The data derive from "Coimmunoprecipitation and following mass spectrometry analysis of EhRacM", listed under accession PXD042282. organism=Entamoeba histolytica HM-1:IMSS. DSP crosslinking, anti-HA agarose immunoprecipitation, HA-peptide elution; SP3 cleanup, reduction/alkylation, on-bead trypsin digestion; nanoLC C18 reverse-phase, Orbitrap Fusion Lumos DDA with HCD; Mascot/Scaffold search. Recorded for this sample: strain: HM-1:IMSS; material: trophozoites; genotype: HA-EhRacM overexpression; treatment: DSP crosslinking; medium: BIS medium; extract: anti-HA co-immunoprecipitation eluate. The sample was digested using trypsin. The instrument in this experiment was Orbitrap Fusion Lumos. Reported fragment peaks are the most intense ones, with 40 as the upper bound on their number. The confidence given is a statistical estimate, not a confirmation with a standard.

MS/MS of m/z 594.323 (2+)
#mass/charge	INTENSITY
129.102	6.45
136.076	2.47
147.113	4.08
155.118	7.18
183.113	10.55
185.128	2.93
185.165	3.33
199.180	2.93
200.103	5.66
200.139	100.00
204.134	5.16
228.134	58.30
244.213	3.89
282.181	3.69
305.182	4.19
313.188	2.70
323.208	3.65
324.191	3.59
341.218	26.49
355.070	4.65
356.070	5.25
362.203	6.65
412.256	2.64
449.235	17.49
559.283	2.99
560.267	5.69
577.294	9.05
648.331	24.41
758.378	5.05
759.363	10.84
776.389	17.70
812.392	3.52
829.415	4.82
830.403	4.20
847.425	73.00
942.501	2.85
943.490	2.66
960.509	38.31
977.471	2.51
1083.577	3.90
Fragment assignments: {"y1": 147.113, "y2": 204.134, "y3": 305.182, "y4": 362.203, "y5": 449.235, "y6": 577.294, "y7": 648.331, "y8": 776.389, "y9": 847.425, "y10": 960.509, "b2": 228.134, "b3": 341.218, "b4": 412.256, "y1-H2O": 129.102, "y6-H2O": 559.283, "y6-NH3": 560.267, "y8-H2O": 758.378, "y8-NH3": 759.363, "y9-H2O": 829.415, "y9-NH3": 830.403, "y10-H2O": 942.501, "y10-NH3": 943.490, "b3-H2O": 323.208, "b3-NH3": 324.191, "a2": 200.139, "internal IA": 185.128, "internal AQ": 200.103, "internal IAQ": 313.188}
Leading candidate: NLIAQAQSGTGK (confidence 99%)
PTMs: none | Theoretical neutral mass: 1186.6306 Da | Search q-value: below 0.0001 | From protein: RNA helicase (EHI_093900, C4LYI1) | Residues: 57-68 | Organism: Entamoeba histolytica | Residues whose order the peaks leave open: N1-L2